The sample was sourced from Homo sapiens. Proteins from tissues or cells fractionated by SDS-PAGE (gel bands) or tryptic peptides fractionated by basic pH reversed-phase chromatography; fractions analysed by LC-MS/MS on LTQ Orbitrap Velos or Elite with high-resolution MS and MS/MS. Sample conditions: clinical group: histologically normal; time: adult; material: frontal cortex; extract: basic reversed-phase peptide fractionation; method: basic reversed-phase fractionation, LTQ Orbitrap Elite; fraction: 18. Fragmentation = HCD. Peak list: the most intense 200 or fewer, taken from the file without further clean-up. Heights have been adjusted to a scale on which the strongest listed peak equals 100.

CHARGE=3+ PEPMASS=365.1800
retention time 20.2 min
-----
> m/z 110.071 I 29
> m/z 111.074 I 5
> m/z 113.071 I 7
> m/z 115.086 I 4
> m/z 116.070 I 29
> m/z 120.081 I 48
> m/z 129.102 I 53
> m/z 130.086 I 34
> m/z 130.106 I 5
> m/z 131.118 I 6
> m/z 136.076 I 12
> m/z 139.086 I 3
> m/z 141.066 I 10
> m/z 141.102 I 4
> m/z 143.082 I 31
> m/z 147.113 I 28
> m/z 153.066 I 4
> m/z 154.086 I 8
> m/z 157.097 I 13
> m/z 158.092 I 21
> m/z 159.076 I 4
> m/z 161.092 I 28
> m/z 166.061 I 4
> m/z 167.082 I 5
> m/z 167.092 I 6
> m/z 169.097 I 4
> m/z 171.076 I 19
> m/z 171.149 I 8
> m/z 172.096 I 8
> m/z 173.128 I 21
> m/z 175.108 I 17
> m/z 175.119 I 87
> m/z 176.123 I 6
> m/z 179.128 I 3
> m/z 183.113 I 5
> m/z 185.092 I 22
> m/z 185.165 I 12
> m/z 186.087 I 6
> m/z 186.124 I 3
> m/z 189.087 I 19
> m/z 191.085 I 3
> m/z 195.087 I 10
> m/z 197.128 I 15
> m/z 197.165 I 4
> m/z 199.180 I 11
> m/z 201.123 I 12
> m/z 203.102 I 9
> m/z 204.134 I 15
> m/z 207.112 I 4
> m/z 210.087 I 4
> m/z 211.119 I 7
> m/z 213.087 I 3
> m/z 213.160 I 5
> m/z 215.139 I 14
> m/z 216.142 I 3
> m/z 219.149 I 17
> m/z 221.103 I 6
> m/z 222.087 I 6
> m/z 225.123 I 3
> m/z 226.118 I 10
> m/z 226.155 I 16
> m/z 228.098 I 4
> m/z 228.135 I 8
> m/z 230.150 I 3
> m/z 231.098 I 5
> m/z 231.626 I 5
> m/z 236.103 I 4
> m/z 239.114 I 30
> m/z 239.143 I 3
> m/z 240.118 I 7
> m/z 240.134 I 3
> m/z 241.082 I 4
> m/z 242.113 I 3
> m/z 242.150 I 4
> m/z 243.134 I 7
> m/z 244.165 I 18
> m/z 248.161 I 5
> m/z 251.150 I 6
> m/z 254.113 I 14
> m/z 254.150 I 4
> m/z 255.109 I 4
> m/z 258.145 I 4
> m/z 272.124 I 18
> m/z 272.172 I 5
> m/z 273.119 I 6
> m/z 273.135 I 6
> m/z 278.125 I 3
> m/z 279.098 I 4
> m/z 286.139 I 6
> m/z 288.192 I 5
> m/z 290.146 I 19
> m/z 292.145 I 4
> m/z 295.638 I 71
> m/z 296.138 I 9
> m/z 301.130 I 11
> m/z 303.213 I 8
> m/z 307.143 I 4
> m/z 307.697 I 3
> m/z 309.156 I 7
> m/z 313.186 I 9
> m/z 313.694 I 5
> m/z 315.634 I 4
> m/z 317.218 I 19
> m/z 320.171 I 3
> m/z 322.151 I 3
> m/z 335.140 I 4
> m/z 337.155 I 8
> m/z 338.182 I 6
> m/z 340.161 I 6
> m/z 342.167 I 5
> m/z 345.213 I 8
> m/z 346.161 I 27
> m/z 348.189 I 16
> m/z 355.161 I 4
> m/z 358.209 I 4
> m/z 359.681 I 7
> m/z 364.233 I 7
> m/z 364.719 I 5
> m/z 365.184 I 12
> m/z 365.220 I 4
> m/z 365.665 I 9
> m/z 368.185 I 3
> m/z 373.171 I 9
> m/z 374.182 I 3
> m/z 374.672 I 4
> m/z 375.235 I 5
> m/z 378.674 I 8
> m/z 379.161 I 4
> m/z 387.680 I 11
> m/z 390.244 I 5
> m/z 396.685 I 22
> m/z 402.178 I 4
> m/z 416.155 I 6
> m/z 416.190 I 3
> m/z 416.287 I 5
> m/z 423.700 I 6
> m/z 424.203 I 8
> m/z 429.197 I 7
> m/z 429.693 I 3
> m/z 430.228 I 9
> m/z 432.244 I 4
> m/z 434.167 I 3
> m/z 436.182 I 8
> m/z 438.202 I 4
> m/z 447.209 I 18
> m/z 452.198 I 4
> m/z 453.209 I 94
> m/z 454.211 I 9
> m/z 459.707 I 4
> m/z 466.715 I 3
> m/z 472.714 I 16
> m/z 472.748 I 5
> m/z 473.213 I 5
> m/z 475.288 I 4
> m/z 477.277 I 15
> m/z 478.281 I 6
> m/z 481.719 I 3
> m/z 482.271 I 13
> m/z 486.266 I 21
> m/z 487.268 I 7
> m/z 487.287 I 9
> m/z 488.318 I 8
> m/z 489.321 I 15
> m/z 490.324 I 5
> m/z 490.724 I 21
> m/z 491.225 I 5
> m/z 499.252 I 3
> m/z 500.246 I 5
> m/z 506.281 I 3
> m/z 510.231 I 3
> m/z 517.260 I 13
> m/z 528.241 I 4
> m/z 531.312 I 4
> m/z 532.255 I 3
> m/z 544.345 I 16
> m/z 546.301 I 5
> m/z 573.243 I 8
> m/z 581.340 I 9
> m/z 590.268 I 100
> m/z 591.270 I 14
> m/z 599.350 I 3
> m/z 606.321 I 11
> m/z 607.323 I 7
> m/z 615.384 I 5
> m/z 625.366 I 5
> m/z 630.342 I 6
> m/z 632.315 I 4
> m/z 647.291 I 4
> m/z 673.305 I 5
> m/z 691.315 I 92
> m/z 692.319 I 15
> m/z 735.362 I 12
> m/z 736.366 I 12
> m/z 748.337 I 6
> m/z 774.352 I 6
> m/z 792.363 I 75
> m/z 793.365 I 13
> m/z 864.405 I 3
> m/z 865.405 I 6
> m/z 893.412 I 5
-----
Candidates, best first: {"ISTTTHYN(+0.98)R": "almost certain, 99%"}
Modifications: deamidation on N8 | Elemental formula: C46H72N14O17 | Calculated mass: 1092.5200 Da | Precursor mass error: -1.7 ppm | Matched intensity: 48% | Source protein: Receptor-type tyrosine-protein phosphatase zeta (PTPRZ1, P23471) | Organism: Homo sapiens | Stretches of unproven order: none
Fragment annotation: 110.071: imm. H, 111.074: imm. H 13C, 136.076: imm. Y, 158.092: y1-NH3, 161.092: int(ST-CO), 171.076: int(ST-H2O), 173.128: a2, 175.108: int(TT-CO), 175.119: y1, 176.123: y1 13C, 183.113: b2-H2O, 185.092: int(TT-H2O), 189.087: int(ST), 201.123: b2, 203.102: int(TT), 211.119: int(TH-CO), 221.103: int(TH-H2O), 239.114: int(TH), 240.118: int(TH) 13C, 273.119: y2-NH3, 273.135: int(HY-CO), 279.098: int(YN(+0.98)), 290.146: y2, 295.638: y4++, 296.138: y4++ 13C, 301.130: int(HY), 322.151: int(TTH-H2O), 337.155: y5-H2O++, 340.161: int(TTH), 346.161: y5++, 387.680: y6-H2O++, 396.685: y6++, 402.178: int(THY), 416.155: int(HYN(+0.98)), 436.182: y3-NH3, 438.202: y7-H2O++, 447.209: y7++, 453.209: y3, 454.211: y3 13C, 481.719: y8-H2O++, 490.724: y8++, 491.225: y8++ 13C, 573.243: y4-NH3, 590.268: y4, 591.270: y4 13C, 673.305: y5-H2O, 691.315: y5, 692.319: y5 13C, 774.352: y6-H2O, 792.363: y6, 793.365: y6 13C, 893.412: y7